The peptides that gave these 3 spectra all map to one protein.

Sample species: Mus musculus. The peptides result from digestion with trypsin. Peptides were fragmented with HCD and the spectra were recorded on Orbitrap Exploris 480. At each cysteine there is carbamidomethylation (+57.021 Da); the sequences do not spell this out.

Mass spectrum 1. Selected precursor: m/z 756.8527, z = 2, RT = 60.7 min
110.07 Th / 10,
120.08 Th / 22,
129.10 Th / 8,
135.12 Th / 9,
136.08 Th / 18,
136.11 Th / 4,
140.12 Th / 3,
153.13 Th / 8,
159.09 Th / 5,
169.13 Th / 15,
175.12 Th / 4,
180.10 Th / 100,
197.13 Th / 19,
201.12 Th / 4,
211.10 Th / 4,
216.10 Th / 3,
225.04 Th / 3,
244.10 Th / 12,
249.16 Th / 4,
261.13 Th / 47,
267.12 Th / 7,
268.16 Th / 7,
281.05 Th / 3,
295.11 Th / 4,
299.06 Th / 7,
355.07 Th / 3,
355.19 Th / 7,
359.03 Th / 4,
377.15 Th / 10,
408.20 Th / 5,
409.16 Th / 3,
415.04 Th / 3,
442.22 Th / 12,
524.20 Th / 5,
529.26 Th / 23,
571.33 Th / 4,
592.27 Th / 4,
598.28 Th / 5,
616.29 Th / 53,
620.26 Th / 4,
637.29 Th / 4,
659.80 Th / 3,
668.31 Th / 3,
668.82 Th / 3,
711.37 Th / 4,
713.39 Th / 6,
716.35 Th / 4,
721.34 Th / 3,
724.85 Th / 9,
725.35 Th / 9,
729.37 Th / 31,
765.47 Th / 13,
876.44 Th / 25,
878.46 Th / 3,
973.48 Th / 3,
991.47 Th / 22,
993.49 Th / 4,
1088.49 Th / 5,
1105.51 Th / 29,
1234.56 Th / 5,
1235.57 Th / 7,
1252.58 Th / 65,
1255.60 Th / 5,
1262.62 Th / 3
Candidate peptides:
#1 LM[Oxidation]FNDFLSSSSDK[Label:13C(6)] (very strong)
Peaks accounted for:
- 120.08: F immonium
- 135.12: y1-H2O
- 136.11: y1-NH3
- 153.13: y1
- 197.13: b2-CH4SO
- 201.12: int(LS)
- 261.13: b2
- 267.12: int(M[Oxidation]F-CO)
- 268.16: y2
- 295.11: int(M[Oxidation]F)
- 355.19: y3
- 377.15: int(FND)
- 408.20: b3
- 409.16: int(M[Oxidation]FN)
- 442.22: y4
- 529.26: y5
- 598.28: y6-H2O
- 616.29: y6
- 711.37: y7-H2O
- 724.85: parent-CH4SO++
- 725.35: parent-CH4SO++ isotope
- 729.37: y7
- 876.44: y8
- 991.47: y9
- 1088.49: y10-NH3
- 1105.51: y10
- 1234.56: y11-H2O
- 1235.57: y11-H2O isotope
- 1252.58: y11

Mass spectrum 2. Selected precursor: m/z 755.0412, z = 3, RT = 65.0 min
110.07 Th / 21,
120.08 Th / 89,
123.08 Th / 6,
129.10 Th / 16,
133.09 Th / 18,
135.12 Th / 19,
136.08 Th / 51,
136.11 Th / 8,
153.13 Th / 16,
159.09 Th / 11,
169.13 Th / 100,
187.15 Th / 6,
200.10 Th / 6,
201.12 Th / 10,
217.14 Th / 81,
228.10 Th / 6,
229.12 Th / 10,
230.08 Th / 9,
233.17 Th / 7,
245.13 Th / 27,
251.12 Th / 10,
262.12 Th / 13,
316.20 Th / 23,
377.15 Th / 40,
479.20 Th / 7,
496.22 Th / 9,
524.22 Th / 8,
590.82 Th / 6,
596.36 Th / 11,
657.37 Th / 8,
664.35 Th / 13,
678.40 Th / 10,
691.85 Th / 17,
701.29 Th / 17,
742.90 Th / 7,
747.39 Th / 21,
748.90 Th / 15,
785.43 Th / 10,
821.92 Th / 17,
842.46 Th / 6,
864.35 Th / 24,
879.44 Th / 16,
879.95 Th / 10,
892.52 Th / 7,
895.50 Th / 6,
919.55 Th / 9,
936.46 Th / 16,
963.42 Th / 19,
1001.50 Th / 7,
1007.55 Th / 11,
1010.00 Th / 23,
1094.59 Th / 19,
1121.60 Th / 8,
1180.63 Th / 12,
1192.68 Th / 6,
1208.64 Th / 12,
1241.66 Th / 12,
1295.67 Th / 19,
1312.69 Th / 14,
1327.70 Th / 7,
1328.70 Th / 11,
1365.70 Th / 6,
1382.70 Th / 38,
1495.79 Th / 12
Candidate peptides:
#1 LMFNDFLSSSSDK[Label:13C(6)]QNNLYK[Label:13C(6)] (very strong)
Peaks accounted for:
- 120.08: F immonium
- 135.12: y1-H2O
- 136.08: Y immonium
- 136.11: y1-NH3
- 153.13: y1
- 201.12: int(LS)
- 217.14: a2
- 230.08: int(ND)
- 245.13: b2
- 262.12: int(FN)
- 316.20: y2
- 377.15: int(FND)
- 524.22: int(FNDF)
- 657.37: y5
- 691.85: y12++
- 785.43: y6
- 821.92: y14++
- 879.44: y15++
- 919.55: y7
- 936.46: y16++
- 1001.50: y17-NH3++
- 1010.00: y17++
- 1121.60: y9
- 1208.64: y10
- 1295.67: y11
- 1382.70: y12
- 1495.79: y13

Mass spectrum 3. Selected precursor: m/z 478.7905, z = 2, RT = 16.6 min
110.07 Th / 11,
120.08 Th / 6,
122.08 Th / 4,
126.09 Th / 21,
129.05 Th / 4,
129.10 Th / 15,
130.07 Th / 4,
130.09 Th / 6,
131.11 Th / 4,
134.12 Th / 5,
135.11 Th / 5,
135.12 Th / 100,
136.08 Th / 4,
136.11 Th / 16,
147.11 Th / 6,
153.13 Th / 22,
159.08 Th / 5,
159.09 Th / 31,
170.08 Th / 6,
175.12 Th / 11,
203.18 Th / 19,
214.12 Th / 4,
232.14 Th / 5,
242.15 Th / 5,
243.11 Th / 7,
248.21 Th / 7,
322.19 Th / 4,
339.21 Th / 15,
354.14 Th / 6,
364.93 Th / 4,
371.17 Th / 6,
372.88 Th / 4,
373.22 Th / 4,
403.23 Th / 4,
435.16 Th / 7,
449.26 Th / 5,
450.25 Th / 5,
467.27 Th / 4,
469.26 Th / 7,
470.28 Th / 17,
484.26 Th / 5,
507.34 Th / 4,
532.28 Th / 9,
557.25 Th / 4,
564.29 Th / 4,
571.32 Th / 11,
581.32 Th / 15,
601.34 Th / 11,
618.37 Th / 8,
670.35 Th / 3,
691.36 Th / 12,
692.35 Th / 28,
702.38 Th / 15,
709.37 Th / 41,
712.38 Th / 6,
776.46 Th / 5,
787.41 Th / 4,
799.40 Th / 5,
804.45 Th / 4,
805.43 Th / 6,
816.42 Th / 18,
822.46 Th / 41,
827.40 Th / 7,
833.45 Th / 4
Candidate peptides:
#1 K[Label:13C(6)]IQNQWK[Label:13C(6)] (very strong)
Peaks accounted for:
- 135.12: y1-H2O
- 136.11: y1-NH3
- 153.13: y1
- 159.09: W immonium
- 242.15: int(IQ)
- 243.11: int(QN)
- 248.21: b2
- 322.19: y2-NH3
- 339.21: y2
- 371.17: int(QNQ)
- 449.26: y3-H2O
- 450.25: y3-NH3
- 467.27: y3
- 470.28: parent-NH3++
- 557.25: int(QNQW)
- 564.29: y4-NH3
- 581.32: y4
- 601.34: b5-NH3
- 618.37: b5
- 692.35: y5-NH3
- 709.37: y5
- 776.46: a6
- 787.41: b6-NH3
- 804.45: b6
- 805.43: y6-NH3
- 822.46: y6

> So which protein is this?
Hydroxymethylglutaryl-CoA synthase, mitochondrial (Hmgcs2, P54869).

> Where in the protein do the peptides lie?
KIQNQWK (276-282), LMFNDFLSSSSDK (315-327), LMFNDFLSSSSDKQNNLYK (315-333).

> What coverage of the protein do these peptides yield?
A total of 26 of 508 residues (5%).